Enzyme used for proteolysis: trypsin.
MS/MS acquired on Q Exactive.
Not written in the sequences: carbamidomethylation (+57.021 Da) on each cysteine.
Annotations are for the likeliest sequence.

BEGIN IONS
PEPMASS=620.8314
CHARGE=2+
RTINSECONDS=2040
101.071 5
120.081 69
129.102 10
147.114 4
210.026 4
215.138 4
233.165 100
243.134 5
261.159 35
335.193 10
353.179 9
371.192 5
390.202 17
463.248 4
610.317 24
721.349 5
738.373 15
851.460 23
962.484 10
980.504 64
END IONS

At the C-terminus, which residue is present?
Lysine, K.

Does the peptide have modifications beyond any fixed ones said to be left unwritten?
No reportable modification.

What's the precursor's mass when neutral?
1239.648 Da, found by subtracting 1.00728 from the m/z and multiplying the difference by 2.

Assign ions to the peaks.
y1 = 147.114 | y3 = 335.193 | y4 = 463.248 | y5 = 610.317 | y6 = 738.373 | y7 = 851.460 | y8 = 980.504 | b2 = 261.159 | b3 = 390.202 | y1-H2O = 129.102 | y6-NH3 = 721.349 | y8-H2O = 962.484 | a2 = 233.165 | int IE-CO = 215.138 | int IE = 243.134 | int ELQ-H2O = 353.179 | int ELQ = 371.192 | immonium Q = 101.071 | immonium F = 120.081

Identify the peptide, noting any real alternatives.
1. FIELQFQTSK (confidence 99%)

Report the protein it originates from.
Myosin F (BN1205_029490, B9QML2), residues 264 to 273.